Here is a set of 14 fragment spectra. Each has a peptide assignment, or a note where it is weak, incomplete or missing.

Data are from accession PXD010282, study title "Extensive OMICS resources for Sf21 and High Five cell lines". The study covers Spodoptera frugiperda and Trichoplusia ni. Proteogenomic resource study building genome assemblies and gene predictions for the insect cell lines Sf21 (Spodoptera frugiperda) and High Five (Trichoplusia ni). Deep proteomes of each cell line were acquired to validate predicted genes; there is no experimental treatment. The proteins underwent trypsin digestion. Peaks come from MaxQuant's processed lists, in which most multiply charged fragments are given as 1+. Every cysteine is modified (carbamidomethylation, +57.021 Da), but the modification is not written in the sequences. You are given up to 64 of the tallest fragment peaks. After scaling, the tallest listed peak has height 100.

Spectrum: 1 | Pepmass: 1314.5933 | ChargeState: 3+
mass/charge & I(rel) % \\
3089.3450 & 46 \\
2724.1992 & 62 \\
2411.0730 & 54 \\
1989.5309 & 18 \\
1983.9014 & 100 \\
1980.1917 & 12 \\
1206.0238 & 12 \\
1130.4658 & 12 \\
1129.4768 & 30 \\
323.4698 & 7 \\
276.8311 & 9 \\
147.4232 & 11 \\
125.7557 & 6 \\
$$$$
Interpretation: VVTGLDHEFSMPTDAGPSDIREQNVDGSDYTEQSSR via the M+2 peak
Chance of being right: 0.60
Fragment ions: y17 (1983.90), y25 (2724.20), y22 (2411.07), y28 (3089.35), y10 (1129.48)

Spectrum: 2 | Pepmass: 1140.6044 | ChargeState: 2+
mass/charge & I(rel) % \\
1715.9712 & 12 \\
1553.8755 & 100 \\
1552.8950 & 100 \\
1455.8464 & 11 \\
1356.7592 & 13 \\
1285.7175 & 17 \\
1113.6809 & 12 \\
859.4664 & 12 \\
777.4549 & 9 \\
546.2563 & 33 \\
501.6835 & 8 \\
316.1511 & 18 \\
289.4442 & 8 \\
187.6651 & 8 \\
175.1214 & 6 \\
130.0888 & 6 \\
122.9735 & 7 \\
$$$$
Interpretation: SEVFTYPVAGDSTLGQKPVKR via the M+1 peak
Chance of being right: 0.90
Modifications: none | Chemical formula: C102H163N27O32 | Organism: Trichoplusia ni
Fragment ions: y15 (1552.90), b5-H2O (546.26), b3 (316.15), y12 (1285.72), y13 (1356.76), y10 (1113.68), y16 (1715.97), y14 (1455.85), y1 (175.12)

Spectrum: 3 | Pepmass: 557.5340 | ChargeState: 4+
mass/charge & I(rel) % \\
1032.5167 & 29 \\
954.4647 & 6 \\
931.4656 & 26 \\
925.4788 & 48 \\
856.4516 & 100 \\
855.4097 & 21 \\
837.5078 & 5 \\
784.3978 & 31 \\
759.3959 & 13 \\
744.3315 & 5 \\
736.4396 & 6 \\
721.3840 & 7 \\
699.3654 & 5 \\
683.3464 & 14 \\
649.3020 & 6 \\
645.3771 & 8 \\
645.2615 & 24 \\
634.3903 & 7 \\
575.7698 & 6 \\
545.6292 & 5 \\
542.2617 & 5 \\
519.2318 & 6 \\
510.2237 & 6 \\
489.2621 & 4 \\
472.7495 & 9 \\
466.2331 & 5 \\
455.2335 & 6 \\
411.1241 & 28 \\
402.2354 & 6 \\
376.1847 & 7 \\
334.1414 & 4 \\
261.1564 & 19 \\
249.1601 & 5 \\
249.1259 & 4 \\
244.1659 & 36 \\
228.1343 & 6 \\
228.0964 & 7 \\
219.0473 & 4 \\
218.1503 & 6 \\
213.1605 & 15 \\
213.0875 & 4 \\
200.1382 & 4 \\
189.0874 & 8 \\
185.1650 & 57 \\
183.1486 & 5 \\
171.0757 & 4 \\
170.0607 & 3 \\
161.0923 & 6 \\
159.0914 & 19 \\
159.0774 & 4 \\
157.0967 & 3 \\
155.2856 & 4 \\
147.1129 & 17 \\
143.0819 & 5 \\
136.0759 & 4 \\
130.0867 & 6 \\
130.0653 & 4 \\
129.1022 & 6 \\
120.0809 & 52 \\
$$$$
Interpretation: LVDAYHGTPLQTFTGHLN(deam)NK
Chance of being right: 0.90
Competing matches: LVDAYHGTPLQTFTGHLNN(deam)K (prob. 0.05)
Modifications: deamidation on N18 | Chemical formula: C100H151N27O31
Fragment ions, assuming the first: a2 (185.17), imm F (120.08), y7 (784.40), y9 (1032.52), y8 (931.47), y2 (261.16), y1 (147.11), b2 (213.16), y6 (683.35), y3 (376.18), y1-H2O (129.10), b9 (954.46), y1-NH3 (130.09), y8^2 (466.23), y4 (489.26), imm Y (136.08)

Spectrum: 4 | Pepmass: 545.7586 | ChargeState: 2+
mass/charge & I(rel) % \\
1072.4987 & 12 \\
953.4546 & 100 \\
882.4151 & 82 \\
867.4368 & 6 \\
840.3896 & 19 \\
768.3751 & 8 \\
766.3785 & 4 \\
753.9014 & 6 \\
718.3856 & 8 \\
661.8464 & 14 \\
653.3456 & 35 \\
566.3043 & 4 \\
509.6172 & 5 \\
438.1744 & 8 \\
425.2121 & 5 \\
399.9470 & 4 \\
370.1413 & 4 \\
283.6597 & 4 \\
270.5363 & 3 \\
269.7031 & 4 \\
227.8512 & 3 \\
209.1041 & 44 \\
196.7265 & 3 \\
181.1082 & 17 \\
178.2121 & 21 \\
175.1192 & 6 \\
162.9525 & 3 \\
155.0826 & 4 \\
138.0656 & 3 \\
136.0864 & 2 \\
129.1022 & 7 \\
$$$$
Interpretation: HANN(deam)FIMSR
Chance of being right: 0.98
Modifications: deamidation on N4 | Chemical formula: C46H71N15O14S | Organism: Trichoplusia ni
Fragment ions: y8 (953.45), y7 (882.42), b2 (209.10), y5 (653.35), a2 (181.11), b4 (438.17), y6 (768.38), y1 (175.12)

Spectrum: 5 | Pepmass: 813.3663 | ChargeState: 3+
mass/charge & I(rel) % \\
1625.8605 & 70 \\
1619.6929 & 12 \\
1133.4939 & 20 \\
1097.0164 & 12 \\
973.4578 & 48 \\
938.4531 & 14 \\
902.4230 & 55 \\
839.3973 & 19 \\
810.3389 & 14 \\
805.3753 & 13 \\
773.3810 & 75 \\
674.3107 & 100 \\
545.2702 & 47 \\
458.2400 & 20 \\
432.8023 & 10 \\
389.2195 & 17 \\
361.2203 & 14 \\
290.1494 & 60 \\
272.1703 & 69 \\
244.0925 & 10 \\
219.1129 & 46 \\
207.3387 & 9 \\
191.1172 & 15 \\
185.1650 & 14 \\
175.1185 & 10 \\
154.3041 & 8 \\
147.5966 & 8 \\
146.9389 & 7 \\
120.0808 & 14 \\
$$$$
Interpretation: AFAVLTDTPMEECAEVESGEPR
Chance of being right: 0.99
Modifications: only the fixed ones | Chemical formula: C102H160N26O39S2 | Organism: Trichoplusia ni
Fragment ions: y6 (674.31), y7 (773.38), y2 (272.17), b3 (290.15), y8 (902.42), y9 (973.46), y5 (545.27), b2 (219.11), y4 (458.24), y10 (1133.49), b4 (389.22), a2 (191.12), imm F (120.08), y14^2 (810.34), y14 (1619.69), y1 (175.12)

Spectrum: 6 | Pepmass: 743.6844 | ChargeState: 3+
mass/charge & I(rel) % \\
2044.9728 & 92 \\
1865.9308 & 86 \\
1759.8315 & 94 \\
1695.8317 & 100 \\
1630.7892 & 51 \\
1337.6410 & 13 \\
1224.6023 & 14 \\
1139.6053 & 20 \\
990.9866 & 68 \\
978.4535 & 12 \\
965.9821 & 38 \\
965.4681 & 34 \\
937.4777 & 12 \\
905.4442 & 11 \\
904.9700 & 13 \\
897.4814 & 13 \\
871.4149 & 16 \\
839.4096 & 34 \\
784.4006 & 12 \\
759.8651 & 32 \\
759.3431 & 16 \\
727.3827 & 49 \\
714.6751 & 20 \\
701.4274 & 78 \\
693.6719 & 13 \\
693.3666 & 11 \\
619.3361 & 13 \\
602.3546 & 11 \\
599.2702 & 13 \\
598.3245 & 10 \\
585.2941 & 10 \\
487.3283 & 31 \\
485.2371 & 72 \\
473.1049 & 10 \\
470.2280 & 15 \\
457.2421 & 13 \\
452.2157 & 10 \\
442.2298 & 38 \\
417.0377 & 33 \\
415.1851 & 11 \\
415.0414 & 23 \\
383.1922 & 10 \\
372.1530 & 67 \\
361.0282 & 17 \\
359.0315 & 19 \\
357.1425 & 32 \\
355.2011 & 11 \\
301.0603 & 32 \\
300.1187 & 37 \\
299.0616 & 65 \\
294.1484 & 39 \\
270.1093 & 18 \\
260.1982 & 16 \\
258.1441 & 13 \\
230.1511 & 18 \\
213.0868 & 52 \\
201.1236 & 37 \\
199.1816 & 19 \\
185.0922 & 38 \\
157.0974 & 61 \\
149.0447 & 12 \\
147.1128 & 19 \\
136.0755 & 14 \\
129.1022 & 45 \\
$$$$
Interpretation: SPDGLEISYIREFGP(ox)EEM(ox)K
Chance of being right: 0.65
Fragment ions: y14-CH4SO (1695.83), y14 (1759.83), y17 (2044.97), y16-CH4SO (1865.93), a2 (157.10), y13 (1630.79), y1-H2O (129.10), y2 (294.15), a5 (442.23), b2 (185.09), b3 (300.12), y16^2 (965.47), b15^2 (839.41), b4 (357.14), y18^3 (714.68), y1 (147.11), int. PDG (270.11), y2-CH4SO (230.15), y14-H2O^2 (871.41), y12^2 (759.34), b5 (470.23), imm Y (136.08), b6 (599.27), int. DGLE (415.19), b5-H2O (452.22), int. PDGL (383.19)

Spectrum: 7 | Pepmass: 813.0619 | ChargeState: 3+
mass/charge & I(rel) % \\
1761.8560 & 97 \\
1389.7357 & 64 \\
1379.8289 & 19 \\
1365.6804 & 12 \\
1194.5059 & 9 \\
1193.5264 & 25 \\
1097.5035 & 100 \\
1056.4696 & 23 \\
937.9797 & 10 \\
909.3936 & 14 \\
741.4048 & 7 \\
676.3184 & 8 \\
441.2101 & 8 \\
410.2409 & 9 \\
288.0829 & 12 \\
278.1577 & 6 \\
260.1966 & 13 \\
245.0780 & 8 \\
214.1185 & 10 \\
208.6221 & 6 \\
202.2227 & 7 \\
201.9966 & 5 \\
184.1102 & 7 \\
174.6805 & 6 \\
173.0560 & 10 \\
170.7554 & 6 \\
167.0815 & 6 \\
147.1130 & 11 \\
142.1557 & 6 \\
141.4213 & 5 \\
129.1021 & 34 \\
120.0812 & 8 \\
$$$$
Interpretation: (carb)-EDFKLPTGTVLHFSEGTEQMK
Chance of being right: 0.40
Fragment ions: y16 (1761.86), y1-H2O (129.10), y10 (1193.53), y9 (1056.47), y8 (909.39), b2 (288.08), y1 (147.11), y17^2 (937.98), b1 (173.06), imm F (120.08), y2 (278.16)

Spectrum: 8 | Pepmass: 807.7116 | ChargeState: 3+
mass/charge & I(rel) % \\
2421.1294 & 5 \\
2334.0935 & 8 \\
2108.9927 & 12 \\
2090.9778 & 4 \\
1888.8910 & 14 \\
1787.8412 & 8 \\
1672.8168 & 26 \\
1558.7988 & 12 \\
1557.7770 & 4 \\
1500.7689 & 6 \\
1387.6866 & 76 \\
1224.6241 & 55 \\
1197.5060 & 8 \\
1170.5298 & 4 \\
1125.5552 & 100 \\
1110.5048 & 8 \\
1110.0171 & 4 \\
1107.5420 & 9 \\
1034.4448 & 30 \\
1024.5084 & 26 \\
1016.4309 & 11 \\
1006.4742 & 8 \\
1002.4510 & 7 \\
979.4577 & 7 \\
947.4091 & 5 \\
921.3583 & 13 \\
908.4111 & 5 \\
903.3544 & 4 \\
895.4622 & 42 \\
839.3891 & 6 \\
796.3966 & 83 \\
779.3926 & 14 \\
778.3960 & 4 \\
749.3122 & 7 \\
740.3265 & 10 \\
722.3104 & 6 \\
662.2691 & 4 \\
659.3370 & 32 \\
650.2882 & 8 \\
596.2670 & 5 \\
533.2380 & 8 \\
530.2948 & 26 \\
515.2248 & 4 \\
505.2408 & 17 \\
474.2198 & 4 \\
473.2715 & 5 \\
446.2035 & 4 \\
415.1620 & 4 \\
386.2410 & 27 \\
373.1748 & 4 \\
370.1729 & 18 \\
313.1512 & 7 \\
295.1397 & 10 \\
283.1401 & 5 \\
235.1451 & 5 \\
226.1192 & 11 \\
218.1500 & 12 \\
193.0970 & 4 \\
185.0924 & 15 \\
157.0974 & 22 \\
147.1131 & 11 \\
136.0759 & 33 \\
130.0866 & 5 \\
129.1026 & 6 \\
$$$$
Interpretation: SPQGYTDN(deam)GIYVTEVHEGSPAAK
Chance of being right: 0.98
Modifications: deamidation on N8 | Chemical formula: C105H157N27O39 | Organism: Spodoptera frugiperda
Fragment ions: y11 (1125.56), y8 (796.40), y13 (1387.69), y12 (1224.62), y9 (895.46), imm Y (136.08), y7 (659.34), b10 (1034.44), y4 (386.24), y6 (530.29), y10 (1024.51), y16 (1672.82), a2 (157.10), b4 (370.17), a5 (505.24), b2 (185.09), y18 (1888.89), b9 (921.36), y20 (2108.99), y2 (218.15), int. PQ (226.12), b10-H2O (1016.43), y1 (147.11), b3-H2O (295.14), y11-H2O (1107.54), y22 (2334.09), y17 (1787.84), b11 (1197.51), b5 (533.24), y21-NH3^2 (1110.50), b3 (313.15), b7 (749.31), y1-H2O (129.10), y14 (1500.77), prec (2421.13), y1-NH3 (130.09), y5 (473.27), int. PQG (283.14), y21-H2O^2 (1110.02), b9-H2O (903.35), y20-H2O (2090.98), int. PQGY (446.20), b5-H2O (515.22)

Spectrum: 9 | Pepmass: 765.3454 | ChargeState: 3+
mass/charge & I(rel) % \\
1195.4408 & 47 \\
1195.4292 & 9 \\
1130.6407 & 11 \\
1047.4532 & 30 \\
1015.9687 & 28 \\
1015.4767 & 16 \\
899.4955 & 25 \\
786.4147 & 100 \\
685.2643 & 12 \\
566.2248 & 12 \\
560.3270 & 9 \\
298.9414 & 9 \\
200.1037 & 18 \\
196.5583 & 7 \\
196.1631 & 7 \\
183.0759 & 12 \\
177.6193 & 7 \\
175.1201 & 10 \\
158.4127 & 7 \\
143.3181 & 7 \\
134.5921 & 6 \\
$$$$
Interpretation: AQPM(ox)GYGYHEEDIPEQGSLR via the M+1 peak
Chance of being right: 0.55
Fragment ions: y7 (786.41), y18^2 (1047.45), y8 (899.50), b2 (200.10), y18-CH4SO^2 (1015.48), b2-NH3 (183.08), int. PM(ox)GYGY (685.26), y1 (175.12)

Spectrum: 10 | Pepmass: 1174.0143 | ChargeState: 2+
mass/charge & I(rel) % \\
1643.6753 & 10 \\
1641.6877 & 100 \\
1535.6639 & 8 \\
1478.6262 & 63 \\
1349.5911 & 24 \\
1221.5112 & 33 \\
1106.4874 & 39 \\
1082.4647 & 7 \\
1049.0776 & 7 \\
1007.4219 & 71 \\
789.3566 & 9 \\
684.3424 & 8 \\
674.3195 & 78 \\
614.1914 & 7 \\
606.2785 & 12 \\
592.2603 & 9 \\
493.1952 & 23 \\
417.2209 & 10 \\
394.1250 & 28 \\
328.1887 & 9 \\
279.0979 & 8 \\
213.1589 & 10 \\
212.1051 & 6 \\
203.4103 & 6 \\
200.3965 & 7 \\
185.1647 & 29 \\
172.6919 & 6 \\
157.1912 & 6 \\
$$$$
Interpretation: VIDYDVYEQDVSMDGAENQR via the M+1 peak
Chance of being right: 0.99
Modifications: none | Chemical formula: C98H148N26O39S | Organism: Trichoplusia ni
Fragment ions: y14 (1641.69), y6 (674.32), y9 (1007.42), y13 (1478.63), y10 (1106.49), y11 (1221.51), a2 (185.16), int. DYD (394.13), y12 (1349.59), int. DYDV (493.20), b5 (606.28), b2 (213.16), y3 (417.22), y7 (789.36), b3 (328.19), int. DY (279.10)

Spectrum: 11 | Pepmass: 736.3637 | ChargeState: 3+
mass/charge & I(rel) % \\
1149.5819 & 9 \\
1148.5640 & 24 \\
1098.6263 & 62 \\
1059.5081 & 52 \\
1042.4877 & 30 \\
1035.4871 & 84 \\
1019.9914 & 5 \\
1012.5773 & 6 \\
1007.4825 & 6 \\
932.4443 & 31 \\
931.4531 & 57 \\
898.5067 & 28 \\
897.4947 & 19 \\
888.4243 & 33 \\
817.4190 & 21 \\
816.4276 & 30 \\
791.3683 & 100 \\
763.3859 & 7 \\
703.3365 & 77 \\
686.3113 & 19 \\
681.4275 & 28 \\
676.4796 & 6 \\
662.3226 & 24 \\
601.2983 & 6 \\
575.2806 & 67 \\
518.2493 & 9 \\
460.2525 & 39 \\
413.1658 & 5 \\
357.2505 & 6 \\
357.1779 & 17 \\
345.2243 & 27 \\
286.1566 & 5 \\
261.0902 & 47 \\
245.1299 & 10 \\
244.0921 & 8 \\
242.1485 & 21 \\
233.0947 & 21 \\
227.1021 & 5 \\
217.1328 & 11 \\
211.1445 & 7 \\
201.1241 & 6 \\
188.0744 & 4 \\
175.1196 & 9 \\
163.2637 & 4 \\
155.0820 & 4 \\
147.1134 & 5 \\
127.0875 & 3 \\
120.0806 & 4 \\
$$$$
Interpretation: GPAAHDLEPFLQDLQN(deam)DVAR
Chance of being right: 0.99
Modifications: deamidation on N16 | Chemical formula: C96H147N27O33 | Organism: Trichoplusia ni
Fragment ions: b8 (791.37), b10 (1035.49), y6 (703.34), y5 (575.28), y8 (931.45), y9 (1059.51), y4 (460.25), b9 (888.42), y7 (816.43), y9-NH3 (1042.49), y3 (345.22), b11 (1148.56), b7 (662.32), int. LQ (242.15), y6-NH3 (686.31), int. LQD (357.18), int. PF-CO (217.13), int. PF (245.13), y1 (175.12), b10^2 (518.25), int. QD (244.09), int. PFLQD (601.30), int. EP (227.10), b2 (155.08), imm F (120.08), a2 (127.09)

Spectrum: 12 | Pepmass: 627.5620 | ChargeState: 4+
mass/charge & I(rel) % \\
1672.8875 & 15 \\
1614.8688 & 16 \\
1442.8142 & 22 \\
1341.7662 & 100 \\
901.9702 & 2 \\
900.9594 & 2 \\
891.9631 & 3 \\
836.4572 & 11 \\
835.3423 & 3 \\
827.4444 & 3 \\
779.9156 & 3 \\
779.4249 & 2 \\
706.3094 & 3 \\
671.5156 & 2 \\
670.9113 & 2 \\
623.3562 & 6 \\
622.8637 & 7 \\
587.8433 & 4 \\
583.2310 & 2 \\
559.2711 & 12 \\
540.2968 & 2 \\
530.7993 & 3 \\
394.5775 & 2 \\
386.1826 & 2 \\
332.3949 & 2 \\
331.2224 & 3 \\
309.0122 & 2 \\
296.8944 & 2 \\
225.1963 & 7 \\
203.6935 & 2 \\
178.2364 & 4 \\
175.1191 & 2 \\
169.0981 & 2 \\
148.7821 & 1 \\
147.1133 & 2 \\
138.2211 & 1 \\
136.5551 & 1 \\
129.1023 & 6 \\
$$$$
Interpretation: KVESDM(ox)EGGDTPALYQVLPERR via the M+1 peak
Chance of being right: 0.99
Modifications: oxidation on M6 | Chemical formula: C106H172N30O38S
Fragment ions: y11 (1341.77), y12 (1442.81), y14 (1614.87), b5 (559.27), y15^2 (836.46), y10^2 (622.86), b6 (706.31), y8^2 (530.80), y2 (331.22), b7 (835.34), y15-H2O^2 (827.44), y16-H2O^2 (891.96), y4-NH3 (540.30), y1 (175.12), y13^2 (779.42), y16^2 (900.96), b11^2 (583.23), int. PA (169.10)

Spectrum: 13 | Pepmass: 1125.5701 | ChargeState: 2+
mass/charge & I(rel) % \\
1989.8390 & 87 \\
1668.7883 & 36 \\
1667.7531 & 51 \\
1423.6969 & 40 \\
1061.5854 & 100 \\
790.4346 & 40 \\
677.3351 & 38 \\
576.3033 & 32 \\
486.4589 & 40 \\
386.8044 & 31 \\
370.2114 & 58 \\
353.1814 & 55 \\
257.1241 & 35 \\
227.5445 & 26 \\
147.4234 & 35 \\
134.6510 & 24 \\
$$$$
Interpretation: QQLLVMNSGQMTQITSVQDK via the M+1 peak
Chance of being right: 0.90
Modifications: none | Chemical formula: C93H161N27O33S2 | Organism: Trichoplusia ni
Fragment ions: b3 (370.21), b3-NH3 (353.18), y15 (1667.75), y7 (790.43), y6 (677.34), b2 (257.12), y5 (576.30)

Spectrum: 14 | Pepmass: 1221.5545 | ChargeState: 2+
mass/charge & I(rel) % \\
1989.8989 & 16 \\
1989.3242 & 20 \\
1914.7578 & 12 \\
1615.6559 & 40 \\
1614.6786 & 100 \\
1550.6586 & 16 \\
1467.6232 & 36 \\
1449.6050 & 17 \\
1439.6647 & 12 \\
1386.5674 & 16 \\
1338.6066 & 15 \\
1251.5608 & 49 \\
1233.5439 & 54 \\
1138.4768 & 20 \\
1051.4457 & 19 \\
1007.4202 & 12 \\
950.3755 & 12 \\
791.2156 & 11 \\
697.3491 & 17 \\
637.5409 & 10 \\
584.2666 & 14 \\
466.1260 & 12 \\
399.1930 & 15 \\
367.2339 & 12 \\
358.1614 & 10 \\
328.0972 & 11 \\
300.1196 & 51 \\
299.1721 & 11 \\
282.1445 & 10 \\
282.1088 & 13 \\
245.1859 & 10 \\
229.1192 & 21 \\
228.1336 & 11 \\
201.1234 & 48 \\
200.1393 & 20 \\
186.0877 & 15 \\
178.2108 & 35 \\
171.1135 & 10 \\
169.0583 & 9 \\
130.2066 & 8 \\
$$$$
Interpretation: DIEEFYH(ox)TSISEM(ox)PSDVANLI
Chance of being right: 0.70
Fragment ions: b13 (1614.68), b10-H2O (1233.54), int. PSD (300.12), b10 (1251.56), a2 (201.12), b12 (1467.62), b2 (229.12), int. NL-CO (200.14), b9 (1138.48), b8 (1051.45), b12-H2O (1449.61), b11 (1338.61), int. AN (186.09), int. PSDVAN (584.27), int. PSD-H2O (282.11), b7 (950.38), int. ANL (299.17), int. NL (228.13), b3 (358.16), y2 (245.19), int. VA (171.11)